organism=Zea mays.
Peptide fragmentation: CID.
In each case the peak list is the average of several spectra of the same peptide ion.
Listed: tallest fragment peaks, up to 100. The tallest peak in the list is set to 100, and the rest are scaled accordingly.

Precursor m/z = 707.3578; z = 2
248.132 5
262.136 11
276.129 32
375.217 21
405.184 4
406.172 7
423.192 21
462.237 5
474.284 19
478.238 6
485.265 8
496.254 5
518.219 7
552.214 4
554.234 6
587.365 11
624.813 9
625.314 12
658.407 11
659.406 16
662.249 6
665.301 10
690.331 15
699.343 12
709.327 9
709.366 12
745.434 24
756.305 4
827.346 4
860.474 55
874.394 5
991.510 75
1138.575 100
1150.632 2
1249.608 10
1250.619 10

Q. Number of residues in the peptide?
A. It has 12 residues.

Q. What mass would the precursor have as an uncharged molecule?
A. Take the m/z, subtract 1.00728, multiply what remains by 2, and you get 1412.701 Da.

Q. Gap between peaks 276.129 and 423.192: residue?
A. Difference 147.063, in line with phenylalanine (F) (residue mass 147.068).

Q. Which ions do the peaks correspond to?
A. 1138.575 -> y10 | 991.510 -> y9 | 860.474 -> y8 | 276.129 -> b2 | 745.434 -> y7 | 423.192 -> b3 | 375.217 -> y3 | 474.284 -> y4 | 625.314 -> y11-NH3++ | 587.365 -> y5 | 658.407 -> y6 | 262.136 -> y2 | 1250.619 -> b11-H2O isotope | 1249.608 -> b11-H2O | 624.813 -> y11-H2O++ | 406.172 -> b3-NH3 | 554.234 -> b4 | 496.254 -> y9++ | 248.132 -> a2 | 405.184 -> b3-H2O | 827.346 -> b7 | 756.305 -> b6

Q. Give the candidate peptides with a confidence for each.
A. FQFMN[+0.9840]SALVLDK 99%

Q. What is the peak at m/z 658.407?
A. The signal at m/z 658.407 corresponds to y6, namely the last 6 residues (ALVLDK), charge 1+.